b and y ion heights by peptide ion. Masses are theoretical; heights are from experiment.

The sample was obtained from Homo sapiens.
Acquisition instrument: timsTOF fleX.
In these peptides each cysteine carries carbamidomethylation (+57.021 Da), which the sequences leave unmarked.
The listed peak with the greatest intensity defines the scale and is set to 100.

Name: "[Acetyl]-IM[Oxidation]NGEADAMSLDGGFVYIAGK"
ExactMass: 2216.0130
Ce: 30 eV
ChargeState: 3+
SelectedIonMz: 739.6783
mz: [613.8244, 1026.5255, 399.2314, 275.1714, 570.3084, 854.4771, 957.9487, 650.3872, 1139.6095, 551.3188, 797.4556, 388.2554, 911.4985, 679.3447]
rel: [100, 79, 72, 63, 62, 61, 55, 52, 51, 49, 47, 45, 38, 19]
label: ["y12++", "y10", "y7++", "y3", "y11++", "y8", "y19++", "y6", "y11", "y5", "y7", "y4", "y9", "y13++"]

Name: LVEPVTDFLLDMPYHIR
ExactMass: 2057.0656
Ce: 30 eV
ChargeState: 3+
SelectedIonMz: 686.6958
mz: [858.9425, 923.4638, 685.3780, 522.7684, 652.8446, 760.8820, 288.2030, 901.4666, 972.9980, 810.4161, 710.3581, 538.3235, 408.7129, 931.4454, 816.4185, 213.1598, 342.2024, 579.3104, 343.1927, 588.3253, 885.9422, 1044.5295, 1157.6135, 1304.6820, 1242.6616]
rel: [100, 96, 75, 56, 44, 39, 38, 33, 32, 31, 30, 29, 28, 26, 25, 24, 21, 21, 19, 18, 18, 18, 10, 10, 4]
label: ["y14++", "y15++", "y5", "y8++", "y10++", "y12++", "y2", "b8", "y16++", "y13++", "y11++", "b5", "y6++", "y7", "y6", "b2", "b3", "y9++", "y5++", "y4", "b15++", "y8", "y9", "y10", "b11"]

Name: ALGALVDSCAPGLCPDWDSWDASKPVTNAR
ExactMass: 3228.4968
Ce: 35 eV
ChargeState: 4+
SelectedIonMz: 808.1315
mz: [922.9318, 958.4662, 723.8522, 666.3387, 785.4628, 657.3679, 1002.9471, 887.4291, 874.4053, 816.8919, 640.3665, 1136.5262, 1225.6245, 426.2711, 1087.9999, 1112.5405, 560.3151, 525.3395, 313.1870, 1385.6552, 461.2467, 727.3985]
rel: [100, 59, 44, 44, 42, 40, 40, 38, 35, 33, 31, 29, 29, 29, 27, 25, 24, 23, 20, 19, 18, 5]
label: ["y16++", "b10", "y13++", "y12++", "y7", "y6", "y17++", "b9", "y15++", "y14++", "b7", "y20++", "b13", "b5", "y19++", "b12", "y5", "b6", "b4", "b14", "y4", "b8"]

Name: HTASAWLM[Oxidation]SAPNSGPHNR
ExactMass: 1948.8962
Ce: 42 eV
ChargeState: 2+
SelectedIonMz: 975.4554
mz: [878.4227, 1036.4918, 397.1830, 580.2950, 914.4189, 667.3270, 1183.5272, 1001.4509, 239.1139, 1553.7278, 523.2736, 654.2994, 949.4598, 767.3835, 1370.6157, 289.1619, 1296.6113, 1427.6372, 1482.6907, 1072.4880, 468.2201]
rel: [100, 89, 88, 69, 64, 63, 59, 57, 56, 55, 54, 52, 52, 45, 45, 40, 38, 33, 29, 25, 17]
label: ["y8", "y10", "b4", "y5", "b8", "y6", "y11", "b9", "b2", "y14", "y4", "b6", "y9", "b7", "b13", "y2", "y12", "b14", "y13", "b10", "b5"]

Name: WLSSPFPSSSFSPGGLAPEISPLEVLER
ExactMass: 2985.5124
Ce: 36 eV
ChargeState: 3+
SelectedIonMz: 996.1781
mz: [641.3561, 428.2504, 838.9645, 1135.0891, 676.8746, 1281.7048, 882.4805, 942.5255, 855.4935, 1076.5048, 474.2347, 718.3559, 1300.6658, 1310.6052, 417.2456, 989.4727, 902.4407, 1352.7421]
rel: [100, 41, 41, 39, 39, 38, 36, 33, 33, 32, 27, 26, 23, 22, 21, 19, 17, 10]
label: ["y11++", "y7++", "y16++", "y22++", "y12++", "y11", "y17++", "y8", "y7", "b10", "b4", "b6", "y25++", "b12", "y3", "b9", "b8", "y12"]

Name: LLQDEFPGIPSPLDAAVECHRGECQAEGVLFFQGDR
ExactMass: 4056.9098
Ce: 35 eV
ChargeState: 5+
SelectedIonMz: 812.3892
mz: [769.3628, 622.2944, 900.4462, 311.6508, 746.3719, 475.2260, 441.7271, 1003.4685, 1083.4838, 1013.5302, 347.1674, 355.2340, 1148.0051, 470.2609, 1326.0900, 599.3035, 1197.6150, 1038.5367, 981.5153, 1346.6283, 882.4468, 843.4247]
rel: [100, 89, 81, 52, 52, 51, 51, 45, 38, 35, 34, 33, 29, 27, 27, 26, 23, 22, 20, 17, 14, 14]
label: ["y6", "y5", "b8", "y5++", "b6", "y4", "y7++", "y17++", "y18++", "b9", "y3", "b3", "y19++", "b4", "y23++", "b5", "b11", "y9", "y8", "b24++", "y7", "b7"]

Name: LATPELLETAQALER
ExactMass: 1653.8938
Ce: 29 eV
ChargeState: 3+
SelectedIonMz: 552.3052
mz: [286.1761, 488.2827, 1143.6368, 687.3784, 917.4687, 1272.6794, 788.4261, 738.4396, 616.3413, 625.3555]
rel: [100, 80, 80, 66, 61, 60, 51, 49, 41, 25]
label: ["b3", "y4", "y10", "y6", "y8", "y11", "y7", "b7", "y5", "b6"]

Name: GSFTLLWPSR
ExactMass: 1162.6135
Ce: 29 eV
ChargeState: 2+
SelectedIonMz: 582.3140
mz: [658.3671, 545.2831, 872.4988, 771.4512, 619.3450, 506.2609, 1019.5673, 805.4243, 393.1768, 359.2037, 292.1292]
rel: [100, 99, 63, 43, 41, 27, 26, 23, 23, 15, 4]
label: ["y5", "y4", "y7", "y6", "b6", "b5", "y8", "b7", "b4", "y3", "b3"]

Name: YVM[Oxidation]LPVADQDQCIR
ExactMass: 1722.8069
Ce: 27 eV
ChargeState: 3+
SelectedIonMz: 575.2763
mz: [691.3192, 719.3796, 523.2585, 576.2922, 790.4167, 620.3112, 934.4047, 410.1744, 448.2337, 819.3777, 1005.4418, 467.7060, 601.2852, 905.4437, 346.1632, 731.3448, 1104.5103, 288.6497, 503.2245, 288.2030, 657.8271, 263.1390, 1276.5878, 1033.5023, 1201.5630, 552.7587, 410.1925, 1148.5293]
rel: [100, 72, 56, 55, 49, 44, 28, 28, 27, 21, 19, 16, 14, 12, 12, 11, 10, 10, 9, 9, 8, 7, 7, 7, 6, 5, 3, 3]
label: ["y5", "b6", "b4", "y4", "b7", "b5", "y7", "b3", "y3", "y6", "y8", "y7++", "y10++", "b8", "y5++", "y12++", "y9", "y4++", "y8++", "y2", "y11++", "b2", "b11", "b9", "y10", "y9++", "y6++", "b10"]

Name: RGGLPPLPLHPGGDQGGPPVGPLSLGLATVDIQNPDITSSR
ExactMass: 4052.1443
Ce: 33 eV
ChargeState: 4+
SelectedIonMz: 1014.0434
mz: [723.3652, 563.3148, 388.2009, 450.2307, 775.3945, 1017.4960, 889.4374, 950.5131, 509.2516, 678.3417, 1245.6069, 758.8837, 1077.5737, 349.1830, 775.4153, 1038.6207]
rel: [100, 85, 81, 80, 75, 67, 63, 57, 56, 54, 52, 43, 43, 29, 19, 17]
label: ["y13++", "y5", "y7++", "y4", "y7", "y9", "y8", "b20++", "y9++", "y6", "y11", "y14++", "y21++", "y3", "b16++", "b10"]